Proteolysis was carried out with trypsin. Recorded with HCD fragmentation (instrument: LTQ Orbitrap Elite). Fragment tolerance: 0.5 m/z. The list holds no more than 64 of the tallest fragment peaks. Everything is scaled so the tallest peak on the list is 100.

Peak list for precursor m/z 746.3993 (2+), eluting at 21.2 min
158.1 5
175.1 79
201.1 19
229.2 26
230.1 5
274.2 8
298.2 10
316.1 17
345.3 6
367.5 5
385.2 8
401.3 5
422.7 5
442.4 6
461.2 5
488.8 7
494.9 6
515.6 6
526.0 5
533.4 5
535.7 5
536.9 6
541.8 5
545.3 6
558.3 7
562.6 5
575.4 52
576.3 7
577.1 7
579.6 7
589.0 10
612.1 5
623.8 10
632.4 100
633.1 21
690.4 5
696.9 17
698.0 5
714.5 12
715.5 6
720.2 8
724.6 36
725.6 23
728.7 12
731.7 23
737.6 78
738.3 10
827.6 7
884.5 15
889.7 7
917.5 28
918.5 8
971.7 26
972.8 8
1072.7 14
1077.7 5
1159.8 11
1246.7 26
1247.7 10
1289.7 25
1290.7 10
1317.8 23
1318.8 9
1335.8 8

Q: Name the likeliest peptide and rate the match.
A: VESSTSGLRPGFVR (99%)

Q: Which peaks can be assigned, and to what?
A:
ion	m/z
y1-NH3	158.1
y1	175.1
a2	201.1
b2	229.2
y2	274.2
b3-H2O	298.2
b3	316.1
b4-H2O	385.2
y7^2	422.7
y4-NH3	461.2
y9^2	494.9
y10^2	545.3
y5-NH3	558.3
y5	575.4
y5+i	576.3
y11^2	589.0
y12^2	632.4
y13^2	696.9
y6-NH3	714.5
y6-NH3+i	715.5
y6	731.7
precursor-H2O^2	737.6
precursor-NH3^2	738.3
y7-NH3	827.6
y8-NH3	884.5
b9	917.5
b9+i	918.5
y9-NH3	971.7
y9-NH3+i	972.8
y10-NH3	1072.7
y11-NH3	1159.8
y12-NH3	1246.7
y12-NH3+i	1247.7
a13	1289.7
b13	1317.8
b13+i	1318.8

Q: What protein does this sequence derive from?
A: Translation initiation factor IF-2 (infB, B8I6E7, Ruminiclostridium cellulolyticum), residues 136 to 149.

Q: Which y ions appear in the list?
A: y1, y2, y5, y6, y7, y9, y10, y11, y12 and y13.